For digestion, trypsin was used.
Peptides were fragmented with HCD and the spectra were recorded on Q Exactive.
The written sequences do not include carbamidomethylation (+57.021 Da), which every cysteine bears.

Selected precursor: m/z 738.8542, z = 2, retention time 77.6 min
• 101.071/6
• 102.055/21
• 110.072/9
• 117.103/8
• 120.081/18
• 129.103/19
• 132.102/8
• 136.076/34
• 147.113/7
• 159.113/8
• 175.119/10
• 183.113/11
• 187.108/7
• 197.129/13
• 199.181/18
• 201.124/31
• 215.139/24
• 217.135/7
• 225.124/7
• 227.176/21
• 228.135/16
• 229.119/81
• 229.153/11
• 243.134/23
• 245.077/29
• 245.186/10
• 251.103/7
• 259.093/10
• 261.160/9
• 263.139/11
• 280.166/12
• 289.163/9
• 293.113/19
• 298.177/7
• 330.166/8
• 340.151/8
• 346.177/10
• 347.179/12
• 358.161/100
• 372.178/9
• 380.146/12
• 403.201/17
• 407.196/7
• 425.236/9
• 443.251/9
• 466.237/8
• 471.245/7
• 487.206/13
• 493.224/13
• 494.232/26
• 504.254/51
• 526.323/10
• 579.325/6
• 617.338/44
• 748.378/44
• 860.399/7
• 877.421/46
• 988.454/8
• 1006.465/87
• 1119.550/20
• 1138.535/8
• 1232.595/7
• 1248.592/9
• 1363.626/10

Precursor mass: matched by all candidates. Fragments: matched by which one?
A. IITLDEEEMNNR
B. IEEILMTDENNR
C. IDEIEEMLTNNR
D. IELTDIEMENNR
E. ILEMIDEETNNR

Option: C; peptide: IDEIEEMLTNNR. Matching b and y ions: 5 for A, 6 for B, 14 for C, 5 for D and 6 for E.

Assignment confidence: 0.99
Matched peaks: 102.06 (Imm-E); 175.12 (y1); 197.13 (LT-H2O internal); 201.12 (a2); 215.14 (LT internal); 225.12 (EI-H2O internal); 229.12 (b2); 243.13 (EI internal); 245.08 (DE internal); 259.09 (EE internal); 289.16 (y2); 330.17 (a3); 340.15 (b3-H2O); 346.18 (MLT internal); 358.16 (b3); 372.18 (EIE internal); 403.20 (y3); 443.25 (a4); 471.25 (b4); 487.21 (DEIE internal); 504.25 (y4); 617.34 (y5); 748.38 (y6); 860.40 (y7-NH3); 877.42 (y7); 988.45 (y8-H2O); 1006.47 (y8); 1119.55 (y9); 1248.59 (y10); 1363.63 (y11)